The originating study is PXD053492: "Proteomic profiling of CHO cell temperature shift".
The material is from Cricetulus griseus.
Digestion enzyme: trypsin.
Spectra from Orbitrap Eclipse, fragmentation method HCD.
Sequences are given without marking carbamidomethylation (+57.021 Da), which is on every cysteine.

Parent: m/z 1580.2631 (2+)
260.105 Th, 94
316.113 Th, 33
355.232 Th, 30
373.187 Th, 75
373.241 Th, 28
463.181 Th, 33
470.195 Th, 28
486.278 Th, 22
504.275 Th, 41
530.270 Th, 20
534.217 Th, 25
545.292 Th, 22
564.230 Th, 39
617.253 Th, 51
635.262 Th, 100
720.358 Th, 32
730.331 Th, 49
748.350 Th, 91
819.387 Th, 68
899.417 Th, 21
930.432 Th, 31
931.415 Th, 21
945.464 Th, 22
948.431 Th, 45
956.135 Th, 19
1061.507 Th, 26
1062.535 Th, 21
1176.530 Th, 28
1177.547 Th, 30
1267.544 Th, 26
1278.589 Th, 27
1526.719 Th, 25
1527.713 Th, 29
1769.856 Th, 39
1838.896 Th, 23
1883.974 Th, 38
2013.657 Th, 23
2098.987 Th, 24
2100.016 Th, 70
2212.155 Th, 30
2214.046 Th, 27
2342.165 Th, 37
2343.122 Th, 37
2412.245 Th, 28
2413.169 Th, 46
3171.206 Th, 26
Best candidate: TAFDEAIAELDTLNEDSYKDSTLIMQLL - 90%
Modified residues: none
Chemical formula: C138H219N31O51S
Error: -3.2 ppm
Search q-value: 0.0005
Measured neutral mass: 3158.512 Da
Order taken from the database: T1-E5, T12-L13, N14-I24, Q26-L28
Fragment matches: 316.113 is internal DEA, 355.232 is y3-H2O, 373.187 is internal IMQ, 373.241 is y3, 463.181 is internal AFDE, 504.275 is y4, 564.230 is b5, 617.253 is b6-H2O, 635.262 is b6, 730.331 is b7-H2O, 748.350 is b7, 819.387 is b8, 930.432 is b9-H2O, 948.431 is b9, 1061.507 is b10, 1176.530 is b11, 1769.856 is y15, 2098.987 is y18